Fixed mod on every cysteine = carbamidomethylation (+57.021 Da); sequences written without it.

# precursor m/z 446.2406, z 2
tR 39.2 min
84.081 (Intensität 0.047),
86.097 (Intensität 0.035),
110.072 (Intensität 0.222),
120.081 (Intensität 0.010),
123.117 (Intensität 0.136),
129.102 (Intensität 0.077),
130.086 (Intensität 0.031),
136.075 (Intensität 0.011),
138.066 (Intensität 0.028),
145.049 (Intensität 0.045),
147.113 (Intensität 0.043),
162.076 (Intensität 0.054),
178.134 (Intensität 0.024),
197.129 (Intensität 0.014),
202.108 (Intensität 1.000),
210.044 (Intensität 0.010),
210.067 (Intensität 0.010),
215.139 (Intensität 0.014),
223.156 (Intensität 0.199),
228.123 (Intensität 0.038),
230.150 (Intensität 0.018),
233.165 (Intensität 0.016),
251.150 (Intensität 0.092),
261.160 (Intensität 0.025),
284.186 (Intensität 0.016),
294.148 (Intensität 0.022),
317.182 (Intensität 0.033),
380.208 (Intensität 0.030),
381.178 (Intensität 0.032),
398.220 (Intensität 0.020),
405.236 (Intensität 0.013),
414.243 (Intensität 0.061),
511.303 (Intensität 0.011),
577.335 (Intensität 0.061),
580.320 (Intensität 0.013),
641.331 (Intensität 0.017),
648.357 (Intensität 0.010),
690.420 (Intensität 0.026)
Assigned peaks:
| m/z | ion |
|---|---|
| 84.081 | K-NH3 immonium |
| 86.097 | L/I immonium |
| 110.072 | H immonium |
| 120.081 | F immonium |
| 129.102 | y1-H2O |
| 130.086 | y1-NH3 |
| 147.113 | y1 |
| 223.156 | a2 |
| 230.150 | y2-CH4SO |
| 251.150 | b2 |
| 294.148 | y2 |
| 317.182 | y3-CH4SO |
| 380.208 | b3-H2O |
| 381.178 | y3 |
| 398.220 | b3 |
| 414.243 | precursor-CH4SO^2 |
| 511.303 | b4 |
| 577.335 | y5-CH4SO |
| 580.320 | b5-H2O |
| 641.331 | y5 |
| 690.420 | y6-CH4SO |
Suggested sequence: HIFLSM(ox)K [90%]
Mods: oxidation on M6; Formula: C41H66N10O10S; Share of listed intensity explained: 43%; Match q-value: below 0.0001; Protein match: 60S ribosomal protein L29 (rpl-29, O45226); Protein's organism: Caenorhabditis elegans; Observed mass: 890.467 Da

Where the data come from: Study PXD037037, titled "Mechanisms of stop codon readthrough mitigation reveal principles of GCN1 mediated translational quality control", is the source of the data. Species in the dataset: Caenorhabditis elegans and Homo sapiens. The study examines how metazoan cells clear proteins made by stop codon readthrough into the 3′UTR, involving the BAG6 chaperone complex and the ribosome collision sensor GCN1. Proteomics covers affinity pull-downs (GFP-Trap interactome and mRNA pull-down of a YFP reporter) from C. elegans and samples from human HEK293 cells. The proteins underwent trypsin digestion. Instrument = Q Exactive HF; fragmentation = HCD.